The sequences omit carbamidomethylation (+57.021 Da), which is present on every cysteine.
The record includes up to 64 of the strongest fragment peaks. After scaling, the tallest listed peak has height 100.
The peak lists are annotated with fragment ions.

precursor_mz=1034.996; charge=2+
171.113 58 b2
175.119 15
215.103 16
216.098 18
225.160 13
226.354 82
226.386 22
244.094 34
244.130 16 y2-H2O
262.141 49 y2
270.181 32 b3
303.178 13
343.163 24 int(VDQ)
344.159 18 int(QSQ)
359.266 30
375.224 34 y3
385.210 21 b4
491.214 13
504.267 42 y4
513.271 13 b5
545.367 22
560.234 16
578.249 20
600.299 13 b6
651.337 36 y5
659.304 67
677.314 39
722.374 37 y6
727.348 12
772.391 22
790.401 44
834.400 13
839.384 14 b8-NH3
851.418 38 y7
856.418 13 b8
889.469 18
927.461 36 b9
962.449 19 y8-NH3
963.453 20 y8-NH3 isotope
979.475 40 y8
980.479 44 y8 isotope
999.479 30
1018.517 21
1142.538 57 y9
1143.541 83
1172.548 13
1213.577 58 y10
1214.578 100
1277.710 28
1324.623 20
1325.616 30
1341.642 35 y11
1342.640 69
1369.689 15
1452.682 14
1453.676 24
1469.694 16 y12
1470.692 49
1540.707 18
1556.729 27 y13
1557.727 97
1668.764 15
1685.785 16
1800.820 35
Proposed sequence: GIVDQSQQAYQEAFEIS[+27.9949]K (confidence 90%)
Elemental formula: C90H137N23O33 | Calculated mass: 2067.9749 Da | Intensity explained: 40% | Bond coverage: 15 of 17 | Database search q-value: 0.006 | Source protein: 14-3-3 protein zeta/delta (YWHAZ, P63104) | Protein's organism: Homo sapiens | Stretches of unproven order: G1-I2, S17-K18

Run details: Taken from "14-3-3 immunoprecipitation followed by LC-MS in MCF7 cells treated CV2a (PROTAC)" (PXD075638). The sample was prepared from Homo sapiens. For digestion, trypsin was used. Spectra from Orbitrap Exploris 480, fragmentation method HCD.